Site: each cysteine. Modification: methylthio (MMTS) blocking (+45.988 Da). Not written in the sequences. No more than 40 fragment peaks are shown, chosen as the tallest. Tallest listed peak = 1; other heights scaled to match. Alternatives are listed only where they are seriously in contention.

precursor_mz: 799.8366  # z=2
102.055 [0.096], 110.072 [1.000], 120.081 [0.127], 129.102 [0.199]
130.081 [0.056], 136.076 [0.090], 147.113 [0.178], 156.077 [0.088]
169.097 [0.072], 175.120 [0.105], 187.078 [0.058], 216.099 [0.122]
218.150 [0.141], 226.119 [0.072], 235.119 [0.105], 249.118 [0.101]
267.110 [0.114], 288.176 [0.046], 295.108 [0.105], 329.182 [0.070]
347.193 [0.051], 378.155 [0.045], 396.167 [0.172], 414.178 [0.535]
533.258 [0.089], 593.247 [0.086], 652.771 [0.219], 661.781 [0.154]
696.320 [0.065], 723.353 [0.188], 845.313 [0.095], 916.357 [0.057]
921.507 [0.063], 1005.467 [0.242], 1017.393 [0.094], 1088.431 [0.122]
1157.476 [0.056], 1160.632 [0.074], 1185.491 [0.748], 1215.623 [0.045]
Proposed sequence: FEHPATACYGEEAK
ID confidence: 0.99
PTMs: only the fixed ones; Precursor mass error: +2.8 ppm; Explained intensity: 76%; Bond coverage: 11 of 13; Taxon: Gallus gallus; Measured neutral mass: 1597.659 Da; Order not fixed by the main ion series: F1-E2, G10-E11
Fragment annotation: 102.055 is immonium E, 110.072 is immonium H, 120.081 is immonium F, 129.102 is y1-H2O+, 136.076 is immonium Y, 147.113 is y1+, 169.097 is PA internal, 218.150 is y2+, 235.119 is HP internal, 267.110 is EH internal, 329.182 is y3-H2O+, 347.193 is y3+, 396.167 is b3-H2O+, 414.178 is b3+, 533.258 is y5+, 593.247 is y11++, 652.771 is y12-H2O++, 661.781 is y12++, 696.320 is y6+, 845.313 is y7+, 916.357 is y8+, 1017.393 is y9+, 1088.431 is y10+, 1185.491 is y11+

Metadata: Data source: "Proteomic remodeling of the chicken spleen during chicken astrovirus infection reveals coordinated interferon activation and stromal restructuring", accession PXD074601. The sample analysed here came from Gallus gallus. Recorded for this sample: strain: specific-pathogen-free White Leghorn; material: spleen; time: 4 days post-infection. The proteins were cleaved with trypsin. Spectrometer: Q Exactive.